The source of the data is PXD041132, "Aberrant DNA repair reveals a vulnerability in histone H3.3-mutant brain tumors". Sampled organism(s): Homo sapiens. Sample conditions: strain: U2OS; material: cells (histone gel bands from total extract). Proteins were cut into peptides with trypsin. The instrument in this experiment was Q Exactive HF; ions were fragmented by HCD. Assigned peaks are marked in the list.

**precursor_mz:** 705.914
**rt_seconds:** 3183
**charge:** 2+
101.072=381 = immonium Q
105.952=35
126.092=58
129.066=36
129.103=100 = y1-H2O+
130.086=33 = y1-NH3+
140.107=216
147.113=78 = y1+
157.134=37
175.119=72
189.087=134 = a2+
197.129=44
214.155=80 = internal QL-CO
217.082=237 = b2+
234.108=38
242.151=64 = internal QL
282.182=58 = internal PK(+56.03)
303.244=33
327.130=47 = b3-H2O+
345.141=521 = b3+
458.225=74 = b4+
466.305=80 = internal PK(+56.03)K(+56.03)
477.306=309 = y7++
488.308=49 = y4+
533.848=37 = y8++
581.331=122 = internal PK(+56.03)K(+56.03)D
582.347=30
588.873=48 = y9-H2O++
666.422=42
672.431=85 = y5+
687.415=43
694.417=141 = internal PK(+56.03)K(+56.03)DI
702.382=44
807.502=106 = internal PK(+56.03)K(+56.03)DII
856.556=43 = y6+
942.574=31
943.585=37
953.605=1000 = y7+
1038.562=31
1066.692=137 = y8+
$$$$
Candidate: SEQLPK(+56.03)K(+56.03)DIIK (prob. 90%)
Modifications: propionylation on K6 and propionylation on K7 | Monoisotopic mass: 1409.8130 Da | Explained intensity: 83% | Protein: Peptidyl-prolyl cis-trans isomerase FKBP3 (FKBP3, Q00688) | Protein's organism: Homo sapiens | Residues the ladder does not order: S1-E2, D8-I10